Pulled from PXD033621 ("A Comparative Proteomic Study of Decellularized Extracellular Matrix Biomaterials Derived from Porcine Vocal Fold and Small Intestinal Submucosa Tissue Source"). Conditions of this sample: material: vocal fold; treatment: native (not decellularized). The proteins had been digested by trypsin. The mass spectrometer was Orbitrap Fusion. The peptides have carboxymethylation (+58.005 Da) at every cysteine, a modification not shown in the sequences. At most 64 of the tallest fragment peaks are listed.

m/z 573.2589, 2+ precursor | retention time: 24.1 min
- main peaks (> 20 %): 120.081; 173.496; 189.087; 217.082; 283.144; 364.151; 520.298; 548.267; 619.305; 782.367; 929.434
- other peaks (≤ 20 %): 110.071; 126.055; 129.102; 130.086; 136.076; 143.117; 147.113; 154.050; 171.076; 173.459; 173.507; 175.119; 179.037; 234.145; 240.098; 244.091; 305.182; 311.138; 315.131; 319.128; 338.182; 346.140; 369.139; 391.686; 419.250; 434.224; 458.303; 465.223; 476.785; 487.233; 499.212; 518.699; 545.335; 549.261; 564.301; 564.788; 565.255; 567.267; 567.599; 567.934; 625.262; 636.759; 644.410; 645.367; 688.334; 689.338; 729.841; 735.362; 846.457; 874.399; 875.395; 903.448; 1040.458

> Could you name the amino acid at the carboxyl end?
Lysine (K)

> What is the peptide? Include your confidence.
SEFYANEASK 99%

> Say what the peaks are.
[(120.081, "immonium F"), (129.102, "y1-H2O"), (130.086, "y1-NH3"), (136.076, "immonium Y"), (147.113, "y1"), (189.087, "a2"), (217.082, "b2"), (234.145, "y2"), (244.091, "NE internal"), (283.144, "FY-CO internal"), (305.182, "y3"), (311.138, "FY internal"), (315.131, "ANE internal"), (346.140, "b3-H2O"), (364.151, "b3"), (391.686, "y7(2+)"), (434.224, "y4"), (465.223, "y8(2+)"), (548.267, "y5"), (619.305, "y6"), (782.367, "y7"), (929.434, "y8"), (1040.458, "y9-H2O")]

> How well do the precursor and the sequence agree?
The expected m/z is 573.2591, making the error -0.4 ppm.

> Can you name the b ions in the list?
b2 and b3.

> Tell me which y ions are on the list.
y1, y2, y3, y4, y5, y6, y7 and y8.

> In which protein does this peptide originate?
ACOT2 thioesterase (A0A8D0WMV5), residues 396 to 405 (shared; other genes: 9).